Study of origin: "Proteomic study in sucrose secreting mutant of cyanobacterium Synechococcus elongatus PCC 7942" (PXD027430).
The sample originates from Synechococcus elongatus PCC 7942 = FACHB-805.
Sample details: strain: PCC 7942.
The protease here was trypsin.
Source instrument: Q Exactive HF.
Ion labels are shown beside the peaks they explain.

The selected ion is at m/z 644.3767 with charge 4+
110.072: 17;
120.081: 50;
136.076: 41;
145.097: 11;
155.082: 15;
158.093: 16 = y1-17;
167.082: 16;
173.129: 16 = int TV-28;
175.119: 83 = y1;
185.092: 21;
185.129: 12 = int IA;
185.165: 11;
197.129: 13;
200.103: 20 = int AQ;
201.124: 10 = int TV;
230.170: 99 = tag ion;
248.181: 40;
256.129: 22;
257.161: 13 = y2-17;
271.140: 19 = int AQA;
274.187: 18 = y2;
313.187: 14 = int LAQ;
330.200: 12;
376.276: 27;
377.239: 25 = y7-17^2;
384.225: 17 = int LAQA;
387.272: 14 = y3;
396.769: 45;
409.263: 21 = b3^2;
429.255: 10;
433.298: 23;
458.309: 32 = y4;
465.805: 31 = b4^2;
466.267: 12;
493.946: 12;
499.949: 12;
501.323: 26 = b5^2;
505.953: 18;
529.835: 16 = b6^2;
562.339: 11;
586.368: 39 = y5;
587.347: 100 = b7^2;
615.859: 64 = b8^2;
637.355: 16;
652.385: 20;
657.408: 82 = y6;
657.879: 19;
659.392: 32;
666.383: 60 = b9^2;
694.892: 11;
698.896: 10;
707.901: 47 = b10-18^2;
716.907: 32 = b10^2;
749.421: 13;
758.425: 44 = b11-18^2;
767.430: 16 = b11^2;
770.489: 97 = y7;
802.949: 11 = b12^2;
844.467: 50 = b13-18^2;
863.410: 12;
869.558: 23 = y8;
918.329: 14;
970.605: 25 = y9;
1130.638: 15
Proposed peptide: [TMT6plex]-TK[TMT6plex]EIAGDGTTTATVLAQAIVR, probability 0.99
Elemental formula: C106[13C]8H198N28[15N]2O36
Calculated mass: 2573.4794 Da
Error: -0.7 ppm
Bond coverage: 18 of 20
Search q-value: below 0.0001
From protein: Chaperonin GroEL 2 (groEL2, Q5N3T6)
Stretches of unproven order: T1-E3